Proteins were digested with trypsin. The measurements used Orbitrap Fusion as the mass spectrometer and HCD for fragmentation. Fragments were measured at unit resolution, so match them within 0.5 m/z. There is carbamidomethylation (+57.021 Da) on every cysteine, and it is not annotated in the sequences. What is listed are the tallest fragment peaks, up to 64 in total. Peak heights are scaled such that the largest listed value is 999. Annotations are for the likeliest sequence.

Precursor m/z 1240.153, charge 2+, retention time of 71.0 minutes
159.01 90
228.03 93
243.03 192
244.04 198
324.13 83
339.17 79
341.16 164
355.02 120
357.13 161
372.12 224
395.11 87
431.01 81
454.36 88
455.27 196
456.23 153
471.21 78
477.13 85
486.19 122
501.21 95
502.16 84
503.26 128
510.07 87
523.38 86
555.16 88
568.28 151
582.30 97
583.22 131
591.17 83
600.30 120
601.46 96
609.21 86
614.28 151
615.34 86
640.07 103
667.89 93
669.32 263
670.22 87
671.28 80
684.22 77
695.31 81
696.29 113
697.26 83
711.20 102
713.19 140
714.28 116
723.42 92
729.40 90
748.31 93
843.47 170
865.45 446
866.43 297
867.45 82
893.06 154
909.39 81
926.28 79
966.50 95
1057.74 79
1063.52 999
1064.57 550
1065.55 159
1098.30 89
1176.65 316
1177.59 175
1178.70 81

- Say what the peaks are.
  159.01 = immonium W, 243.03 = b2, 324.13 = y2-NH3, 339.17 = b3-H2O, 341.16 = y2, 357.13 = b3, 455.27 = y3, 486.19 = b4, 568.28 = y4, 614.28 = b5, 669.32 = y5, 670.22 = y5 iso1, 695.31 = b6-H2O, 696.29 = b6-NH3, 713.19 = b6, 865.45 = y7, 866.43 = y7 iso1, 926.28 = b8-NH3, 966.50 = y8, 1063.52 = y9, 1064.57 = y9 iso1, 1176.65 = y10, 1177.59 = y10 iso1

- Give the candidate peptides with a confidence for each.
  IENEQVETNFVLPTPVTLNWK(+8.01) 99%

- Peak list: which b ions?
  b2, b3, b4, b5 and b6.

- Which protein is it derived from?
  Phosphatidylethanolamine N-methyltransferase (CHO2, P05374), residues 659 to 679.

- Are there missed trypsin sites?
  The peptide contains none.